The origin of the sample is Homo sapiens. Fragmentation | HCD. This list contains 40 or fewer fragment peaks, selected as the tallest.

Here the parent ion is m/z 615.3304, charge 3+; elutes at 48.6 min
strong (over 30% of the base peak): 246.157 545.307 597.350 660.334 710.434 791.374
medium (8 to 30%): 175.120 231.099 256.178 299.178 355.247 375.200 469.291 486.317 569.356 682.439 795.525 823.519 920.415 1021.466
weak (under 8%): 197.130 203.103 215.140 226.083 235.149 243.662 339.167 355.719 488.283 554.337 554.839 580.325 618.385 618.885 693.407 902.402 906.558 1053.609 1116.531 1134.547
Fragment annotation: 175.12 y1, 246.16 y2, 375.20 y3, 488.28 y4, 545.31 y5, 660.33 y6, 791.37 y7, 920.42 y8, 1021.47 y9, 1134.55 y10, 256.18 b2, 355.25 b3, 469.29 b4, 235.15 b4²⁺, 597.35 b5, 299.18 b5²⁺, 710.43 b6, 355.72 b6²⁺, 823.52 b7, 1053.61 b9, 902.40 y8-H2O, 1116.53 y10-H2O, 580.33 b5-NH3, 693.41 b6-NH3, 906.56 b8-H2O, 569.36 a5, 682.44 a6, 795.53 a7, 197.13 internal-LT-H2O, 203.10 internal-TE-CO, 215.14 internal-LT, 231.10 internal-TE
ID: RVVNQLLTEMDGLEAR, probability 99%
PTMs: none
Calculated monoisotopic mass: 1842.9622 Da
Precursor mass error: +3.9 ppm
Explained intensity: 91%
Cleavages seen: 14 of 15
Protein: Nuclear valosin-containing protein-like (NVL, O15381)
Location: 700-715
Order not fixed by the main ion series: R1-V2